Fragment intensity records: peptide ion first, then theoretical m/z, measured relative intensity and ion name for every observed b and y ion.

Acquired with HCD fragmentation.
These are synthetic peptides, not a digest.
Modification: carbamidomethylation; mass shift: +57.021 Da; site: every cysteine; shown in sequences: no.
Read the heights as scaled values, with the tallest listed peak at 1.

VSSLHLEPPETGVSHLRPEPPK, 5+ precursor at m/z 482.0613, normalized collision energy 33
659.367|1.00 "y12²⁺"
341.218|0.87 "y3"
637.367|0.63 "b6"
608.844|0.55 "y11²⁺"
530.799|0.52 "y9²⁺"
772.415|0.52 "y14²⁺"
147.113|0.49 "y1"
547.630|0.43 "y15³⁺"
480.761|0.34 "b9²⁺"
244.166|0.31 "y2"
723.889|0.28 "y13²⁺"
515.279|0.27 "y14³⁺"
187.108|0.23 "b2"
836.499|0.20 "y7"
766.409|0.15 "b7"
646.346|0.15 "b18³⁺"
432.235|0.14 "b8²⁺"
1060.590|0.14 "y9"
487.283|0.13 "y8²⁺"
973.558|0.11 "y8"
171.113|0.10 "y3²⁺"
567.314|0.08 "y5"

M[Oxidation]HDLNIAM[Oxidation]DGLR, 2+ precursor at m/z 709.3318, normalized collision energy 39
345.224|1.00 "y3"
285.102|0.40 "b2"
400.129|0.30 "b3"
175.119|0.27 "y1"
678.324|0.09 "y6"
460.251|0.09 "y4"
1133.562|0.06 "y10"
513.213|0.06 "b4"
627.255|0.06 "b5"
1018.535|0.05 "y9"
905.451|0.05 "y8"
791.408|0.04 "y7"
635.814|0.03 "y11²⁺"
607.287|0.02 "y5"
288.203|0.02 "y2"
740.340|0.02 "b6"
811.377|0.01 "b7"
406.192|0.01 "b7²⁺"
537.223|0.01 "b9²⁺"

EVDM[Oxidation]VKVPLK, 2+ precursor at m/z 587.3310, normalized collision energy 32
357.250|1.00 "y3"
147.113|0.77 "y1"
473.276|0.44 "y8²⁺"
945.544|0.38 "y8"
456.318|0.28 "y4"
817.412|0.27 "b7"
584.413|0.26 "y5"
683.481|0.19 "y6"
260.197|0.19 "y2"
229.118|0.13 "b2"
1027.549|0.13 "b9"
522.810|0.13 "y9²⁺"
415.762|0.13 "y7²⁺"
491.181|0.10 "b4"
830.517|0.09 "y7"
344.145|0.08 "b3"
718.344|0.04 "b6"
914.465|0.03 "b8"
457.736|0.03 "b8²⁺"

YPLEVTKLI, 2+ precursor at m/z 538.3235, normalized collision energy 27
456.792|1.00 "y8²⁺"
815.524|0.25 "y7"
831.461|0.23 "b7"
261.123|0.23 "b2"
702.440|0.22 "y6"
472.776|0.20 "b8²⁺"
245.186|0.17 "y2"
573.397|0.13 "y5"
503.250|0.10 "b4"
132.102|0.10 "y1"
912.576|0.10 "y8"
474.329|0.09 "y4"
944.545|0.09 "b8"
602.318|0.08 "b5"
374.207|0.07 "b3"
373.281|0.06 "y3"
703.366|0.05 "b6"
416.234|0.04 "b7²⁺"
408.265|0.03 "y7²⁺"

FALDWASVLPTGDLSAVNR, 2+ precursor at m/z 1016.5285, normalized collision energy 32
1029.532|1.00 "y10"
1142.616|0.64 "y11"
1328.717|0.38 "y13"
659.383|0.23 "y6"
1399.754|0.22 "y14"
1241.685|0.20 "y12"
219.113|0.12 "b2"
447.224|0.11 "b4"
704.340|0.06 "b6"
633.303|0.04 "b5"
546.299|0.04 "y5"
1585.833|0.04 "y15"
890.441|0.04 "b8"
289.162|0.04 "y2"
175.119|0.03 "y1"
831.432|0.03 "y8"
332.197|0.03 "b3"
791.372|0.03 "b7"
932.480|0.03 "y9"
774.410|0.03 "y7"
1700.860|0.02 "y16"
459.267|0.02 "y4"
515.270|0.02 "y10²⁺"
388.230|0.02 "y3"
1003.525|0.02 "b9"

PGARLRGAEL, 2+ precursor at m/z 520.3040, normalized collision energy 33
454.757|1.00 "b9²⁺"
132.102|0.31 "y1"
326.206|0.30 "b6²⁺"
382.220|0.25 "b4"
658.388|0.21 "y6"
155.081|0.17 "b2"
471.778|0.14 "y9²⁺"
226.119|0.11 "b3"
390.235|0.11 "b8²⁺"
354.717|0.09 "b7²⁺"
545.304|0.07 "y5"

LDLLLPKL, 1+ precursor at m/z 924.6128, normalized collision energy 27
357.250|1.00 "y3"
455.286|0.43 "b4"
342.202|0.36 "b3"
470.334|0.12 "y4"
568.370|0.07 "b5"
696.502|0.07 "y6"

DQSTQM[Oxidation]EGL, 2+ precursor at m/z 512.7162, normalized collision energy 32
244.093|1.00 "b2"
189.123|0.78 "y2"
132.102|0.77 "y1"
465.201|0.23 "y4"
560.231|0.21 "b5"
331.125|0.16 "b3"
707.266|0.14 "b6"

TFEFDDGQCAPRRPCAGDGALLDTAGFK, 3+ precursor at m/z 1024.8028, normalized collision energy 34
147.113|1.00 "y1"
1040.934|0.95 "b18²⁺"
351.203|0.94 "y3"
1275.560|0.88 "b23²⁺"
249.123|0.85 "b2"
294.181|0.63 "y2"
523.287|0.63 "y5"
422.240|0.40 "y4"
378.166|0.34 "b3"
1161.505|0.34 "b21²⁺"
1390.114|0.32 "b26²⁺"
992.541|0.30 "y10"
1348.121|0.24 "y25²⁺"
638.314|0.23 "y6"
1104.963|0.20 "b20²⁺"
1159.560|0.20 "y22²⁺"
1218.047|0.15 "b22²⁺"
1326.084|0.10 "b24²⁺"
176.105|0.06 "y3²⁺"

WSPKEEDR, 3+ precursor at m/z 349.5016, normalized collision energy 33
548.231|1.00 "y4"
676.326|0.74 "y5"
175.119|0.73 "y1"
290.146|0.40 "y2"
419.188|0.40 "y3"
387.193|0.35 "y6²⁺"
338.667|0.15 "y5²⁺"
430.709|0.11 "y7²⁺"
773.379|0.05 "y6"
274.119|0.03 "b2"

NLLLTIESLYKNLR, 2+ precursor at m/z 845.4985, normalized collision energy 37
1236.695|1.00 "y10"
341.218|0.84 "b3"
228.134|0.82 "b2"
1022.563|0.60 "y8"
1349.779|0.58 "y11"
1135.647|0.45 "y9"
893.520|0.38 "y7"
175.119|0.21 "y1"
693.404|0.20 "y5"
1462.863|0.15 "y12"
806.488|0.12 "y6"
530.341|0.10 "y4"
288.203|0.10 "y2"
402.246|0.07 "y3"
618.851|0.05 "y10²⁺"

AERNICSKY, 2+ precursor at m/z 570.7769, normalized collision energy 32
831.378|1.00 "b7"
744.346|0.77 "b6"
584.315|0.56 "b5"
471.231|0.24 "b4"
310.176|0.23 "y2"
959.473|0.20 "b8"
182.081|0.14 "y1"
480.240|0.13 "b8²⁺"
397.208|0.10 "y3"
557.239|0.08 "y4"
470.737|0.08 "y7²⁺"
357.188|0.08 "b3"
201.087|0.05 "b2"
940.467|0.03 "y7"
535.258|0.02 "y8²⁺"
784.366|0.02 "y6"
670.323|0.01 "y5"